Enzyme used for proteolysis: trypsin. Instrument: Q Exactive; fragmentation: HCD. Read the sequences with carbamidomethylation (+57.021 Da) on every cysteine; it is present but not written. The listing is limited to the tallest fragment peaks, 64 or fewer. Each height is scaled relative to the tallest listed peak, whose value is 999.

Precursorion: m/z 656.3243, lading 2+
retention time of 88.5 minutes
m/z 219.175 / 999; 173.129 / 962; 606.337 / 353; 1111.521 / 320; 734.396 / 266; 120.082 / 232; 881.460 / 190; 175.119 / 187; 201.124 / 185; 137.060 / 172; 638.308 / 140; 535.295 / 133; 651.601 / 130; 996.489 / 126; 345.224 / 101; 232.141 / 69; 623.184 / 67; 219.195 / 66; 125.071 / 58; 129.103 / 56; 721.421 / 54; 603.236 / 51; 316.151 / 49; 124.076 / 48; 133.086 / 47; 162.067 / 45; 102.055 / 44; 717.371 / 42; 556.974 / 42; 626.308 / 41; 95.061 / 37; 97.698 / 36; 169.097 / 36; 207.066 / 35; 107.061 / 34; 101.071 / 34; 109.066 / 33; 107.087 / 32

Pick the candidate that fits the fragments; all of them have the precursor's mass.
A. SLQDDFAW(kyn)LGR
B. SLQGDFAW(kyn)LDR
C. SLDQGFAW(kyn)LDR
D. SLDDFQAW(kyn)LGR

D; SLDDFQAW(kyn)LGR.

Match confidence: 90%
Fragment annotation: 101.071 (imm. Q), 120.082 (imm. F), 173.129 (a2), 175.119 (y1), 201.124 (b2), 232.141 (y2), 316.151 (b3), 345.224 (y3), 535.295 (y4), 606.337 (y5), 717.371 (y6-NH3), 734.396 (y6), 881.460 (y7), 996.489 (y8), 1111.521 (y9)